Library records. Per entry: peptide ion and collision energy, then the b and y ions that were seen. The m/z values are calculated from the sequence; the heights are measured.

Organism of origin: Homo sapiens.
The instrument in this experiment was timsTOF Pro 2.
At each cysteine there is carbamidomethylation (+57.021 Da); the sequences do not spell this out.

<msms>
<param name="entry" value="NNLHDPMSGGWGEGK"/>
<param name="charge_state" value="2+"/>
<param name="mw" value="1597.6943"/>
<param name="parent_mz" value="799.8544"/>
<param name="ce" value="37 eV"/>
<mzs>342.177 390.198 479.236 576.278 594.263 633.299 690.321 691.316 777.353 822.356 909.388 1005.446 1120.473 1209.511 1257.532</mzs>
<intensities>48.5 25.2 27.3 10.1 100.0 44.4 36.4 39.4 10.1 27.3 41.4 10.1 12.1 12.1 22.2</intensities>
<label>"b3" "y4" "b4" "y5" "b5" "y6" "y7" "b6" "y8" "b7" "b8" "y10" "y11" "b11" "y12"</label>
</msms>

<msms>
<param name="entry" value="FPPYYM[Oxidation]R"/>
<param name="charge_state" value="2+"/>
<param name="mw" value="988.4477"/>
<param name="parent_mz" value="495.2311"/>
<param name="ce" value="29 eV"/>
<mzs>245.128 485.218 648.281 668.308 745.334 815.343 842.387</mzs>
<intensities>21.7 52.2 47.8 32.6 100.0 13.0 46.7</intensities>
<label>"b2" "y3" "y4" "b5" "y5" "b6" "y6"</label>
</msms>

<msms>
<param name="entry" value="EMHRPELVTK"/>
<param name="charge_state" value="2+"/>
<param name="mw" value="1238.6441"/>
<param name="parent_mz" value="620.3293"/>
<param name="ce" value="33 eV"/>
<mzs>248.160 347.229 398.149 460.313 554.250 651.303 686.408 780.346 893.430 979.568 992.498 1093.546</mzs>
<intensities>58.0 68.1 56.5 36.2 100.0 58.0 36.2 37.7 58.0 81.2 82.6 31.9</intensities>
<label>"y2" "y3" "b3" "y4" "b4" "b5" "y6" "b6" "b7" "y8" "b8" "b9"</label>
</msms>

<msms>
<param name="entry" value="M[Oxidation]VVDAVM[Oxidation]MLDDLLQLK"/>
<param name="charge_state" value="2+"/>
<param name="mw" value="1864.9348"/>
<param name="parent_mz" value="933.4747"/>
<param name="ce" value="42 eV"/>
<mzs>247.111 346.180 388.255 461.206 501.340 532.244 614.424 631.312 729.451 778.347 844.477 957.562 1022.472 1088.602</mzs>
<intensities>26.0 100.0 63.0 74.7 54.1 67.8 15.8 56.2 19.2 17.8 30.1 16.4 7.5 15.8</intensities>
<label>"b2" "b3" "y3" "b4" "y4" "b5" "y5" "b6" "y6" "b7" "y7" "y8" "b9" "y9"</label>
</msms>

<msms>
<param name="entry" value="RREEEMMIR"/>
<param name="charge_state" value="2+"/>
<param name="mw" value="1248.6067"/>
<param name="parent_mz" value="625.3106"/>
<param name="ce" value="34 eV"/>
<mzs>313.210 442.252 550.284 700.337 808.369 937.412 1075.502</mzs>
<intensities>100.0 21.7 69.6 60.9 30.4 26.1 23.9</intensities>
<label>"b2" "b3" "y4" "b5" "y6" "y7" "b8"</label>
</msms>

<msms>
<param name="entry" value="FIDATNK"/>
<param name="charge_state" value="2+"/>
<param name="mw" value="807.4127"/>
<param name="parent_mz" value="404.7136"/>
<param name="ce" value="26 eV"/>
<mzs>261.156 261.160 362.203 376.187 433.241 548.267 548.271 661.352</mzs>
<intensities>9.4 5.6 25.0 11.6 18.8 100.0 36.7 30.9</intensities>
<label>"y2" "b2" "y3" "b3" "y4" "y5" "b5" "y6"</label>
</msms>

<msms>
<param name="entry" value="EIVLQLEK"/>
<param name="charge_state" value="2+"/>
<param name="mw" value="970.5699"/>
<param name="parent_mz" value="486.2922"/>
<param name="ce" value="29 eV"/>
<mzs>243.134 276.155 342.202 389.239 517.298 630.382 729.451</mzs>
<intensities>71.9 95.8 54.2 72.9 57.3 100.0 76.0</intensities>
<label>"b2" "y2" "b3" "y3" "y4" "y5" "y6"</label>
</msms>

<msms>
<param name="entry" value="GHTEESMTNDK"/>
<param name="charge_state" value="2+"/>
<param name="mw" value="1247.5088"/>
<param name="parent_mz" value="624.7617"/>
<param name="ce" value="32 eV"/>
<mzs>262.140 296.135 376.183 425.178 477.230 554.221 641.253 953.388</mzs>
<intensities>100.0 92.0 46.0 20.0 42.0 90.0 50.0 44.0</intensities>
<label>"y2" "b3" "y3" "b4" "y4" "b5" "b6" "y8"</label>
</msms>

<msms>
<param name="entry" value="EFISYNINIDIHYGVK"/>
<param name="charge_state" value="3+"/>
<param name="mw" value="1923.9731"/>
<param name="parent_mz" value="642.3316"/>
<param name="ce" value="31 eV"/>
<mzs>277.118 390.202 466.266 472.764 529.785 586.327 603.325 643.349 716.409 724.880 754.341 768.396 811.896 824.938 831.436 867.425 944.520 1058.563 1171.647</mzs>
<intensities>64.2 14.9 41.8 62.7 68.7 14.9 52.2 89.6 40.3 79.1 29.9 100.0 77.6 38.8 14.9 43.3 55.2 77.6 32.8</intensities>
<label>"b2" "b3" "y4" "y8 2+" "y9 2+" "y10 2+" "y5" "y11 2+" "y6" "y12 2+" "b6" "y13 2+" "b13 2+" "y14 2+" "y7" "b7" "y8" "y9" "y10"</label>
</msms>